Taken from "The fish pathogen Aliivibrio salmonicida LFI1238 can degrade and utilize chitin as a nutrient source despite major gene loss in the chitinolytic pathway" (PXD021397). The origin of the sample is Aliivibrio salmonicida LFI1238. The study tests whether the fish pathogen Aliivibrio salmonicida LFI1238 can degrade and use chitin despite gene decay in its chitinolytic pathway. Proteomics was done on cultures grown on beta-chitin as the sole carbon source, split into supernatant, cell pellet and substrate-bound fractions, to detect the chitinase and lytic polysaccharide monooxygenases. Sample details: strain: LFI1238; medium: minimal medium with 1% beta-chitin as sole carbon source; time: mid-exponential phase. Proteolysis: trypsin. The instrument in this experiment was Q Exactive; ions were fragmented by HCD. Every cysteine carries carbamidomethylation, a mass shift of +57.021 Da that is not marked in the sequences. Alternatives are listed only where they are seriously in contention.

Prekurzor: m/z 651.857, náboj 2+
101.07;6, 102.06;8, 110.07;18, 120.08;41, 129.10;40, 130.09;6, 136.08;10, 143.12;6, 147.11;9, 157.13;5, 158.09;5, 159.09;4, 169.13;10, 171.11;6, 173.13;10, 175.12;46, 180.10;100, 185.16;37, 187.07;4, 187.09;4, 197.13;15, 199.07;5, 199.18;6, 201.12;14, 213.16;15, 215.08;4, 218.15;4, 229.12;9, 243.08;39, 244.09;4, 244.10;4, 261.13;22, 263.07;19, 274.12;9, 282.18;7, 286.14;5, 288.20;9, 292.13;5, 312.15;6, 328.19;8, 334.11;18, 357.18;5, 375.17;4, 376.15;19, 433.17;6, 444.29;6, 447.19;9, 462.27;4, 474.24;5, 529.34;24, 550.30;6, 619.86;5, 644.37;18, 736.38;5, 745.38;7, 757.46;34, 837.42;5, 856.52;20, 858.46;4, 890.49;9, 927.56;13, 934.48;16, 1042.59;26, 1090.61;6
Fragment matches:
y1 175.12
y2 288.20
y4 529.34
y5 644.37
y6 757.46
y7 856.52
y8 927.56
y9 1042.59
b2 261.13
b3 376.15
b4 447.19
y1-NH3 158.09
b2-CH4SO 197.13
b3-CH4SO 312.15
precursor-CH4SO(2+) 619.86
internal-DAV 286.14
internal-VID 328.19
internal-M[Oxidation]DA 334.11
internal-IDQ 357.18
internal-M[Oxidation]DAV 433.17
immonium Q 101.07
Peptide: IM[Oxidation]DAVIDQLLR
How sure: 0.99
PTMs: oxidation on M2 | Matched intensity: 37% | Bond coverage: 8 of 10 | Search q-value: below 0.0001 | Protein: HTH-type transcriptional regulator LuxT (luxT, B6ERN7) | Location: 16-26 | Protein's organism: Aliivibrio salmonicida | Neutral mass: 1301.699 Da | Residues the ladder does not order: I1-M2, Q8-L9